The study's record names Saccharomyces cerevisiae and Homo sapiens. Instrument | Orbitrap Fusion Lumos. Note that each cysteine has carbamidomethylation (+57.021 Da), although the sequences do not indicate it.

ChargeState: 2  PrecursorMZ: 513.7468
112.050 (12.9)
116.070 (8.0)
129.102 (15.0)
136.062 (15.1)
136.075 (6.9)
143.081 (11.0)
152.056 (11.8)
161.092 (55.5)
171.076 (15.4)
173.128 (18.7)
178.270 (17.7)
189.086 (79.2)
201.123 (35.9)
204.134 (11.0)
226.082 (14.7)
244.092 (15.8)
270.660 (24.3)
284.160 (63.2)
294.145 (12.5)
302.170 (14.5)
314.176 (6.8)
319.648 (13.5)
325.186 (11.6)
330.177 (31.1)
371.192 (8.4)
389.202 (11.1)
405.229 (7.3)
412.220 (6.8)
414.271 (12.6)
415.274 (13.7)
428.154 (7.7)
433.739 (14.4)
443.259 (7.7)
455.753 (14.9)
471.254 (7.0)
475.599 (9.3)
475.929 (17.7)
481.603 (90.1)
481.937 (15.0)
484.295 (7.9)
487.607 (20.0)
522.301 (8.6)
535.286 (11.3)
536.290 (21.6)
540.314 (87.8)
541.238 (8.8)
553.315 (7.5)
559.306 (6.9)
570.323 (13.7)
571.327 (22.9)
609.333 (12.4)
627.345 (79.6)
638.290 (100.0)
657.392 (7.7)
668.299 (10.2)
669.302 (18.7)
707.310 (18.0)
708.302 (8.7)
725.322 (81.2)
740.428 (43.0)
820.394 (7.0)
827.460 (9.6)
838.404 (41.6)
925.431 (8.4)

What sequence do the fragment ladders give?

The precursor sits at m/z 513.7468 with charge 2+, so the neutral mass is 1025.479 Da.

The y-ion series, read from the C-terminus, with a start of 19.018 (water plus a proton):
y(n) 428.154: +409.136 = a gap that this step does not resolve
y(n) 541.238: +113.084 = L/I
y(n) 638.290: +97.052 = P
y(n) 725.322: +87.032 = S
y(n) 838.404: +113.082 = L/I
y(n) 925.431: +87.027 = S
Step from the last y ion to MH+: 101.06 = T

b fragments, read from the N-terminus, starting with one proton (1.007):
b2 189.086: +188.079 = a gap, perhaps G + M, or S + T
b3 302.170: +113.084 = L/I
b4 389.202: +87.032 = S

What the steps support is TSLSPL[409.136]; they leave the rest open. Leu and Ile weigh the same, so both are written L.

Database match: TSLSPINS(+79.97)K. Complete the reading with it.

- NS(+79.97)K: calculated 409.136, observed 409.136
Peptide mass: 1025.479 Da (calculated).

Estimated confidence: 99%
Fragment annotation: 638.290 (y5), 540.314 (y5-98), 725.322 (y6), 627.345 (y6-98), 189.086 (b2), 284.160 (b3-18), 161.092 (a2), 740.428 (y7-98), 838.404 (y7), 201.123 (internal-SL), 330.177 (y3-98), 270.660 (y5-98^2+), 173.128 (internal-SL-28), 707.310 (y6-18), 171.076 (b2-18), 129.102 (y1-18), 302.170 (b3), 319.648 (y5^2+), 325.186 (internal-PIN), 389.202 (b4), 827.460 (y8-98), 541.238 (y4), 708.302 (y6-18 M+1), 925.431 (y8), 371.192 (b4-18), 443.259 (y4-98), 428.154 (y3), 820.394 (y7-18), 314.176 (y6-98^2+), 412.220 (internal-SPIN)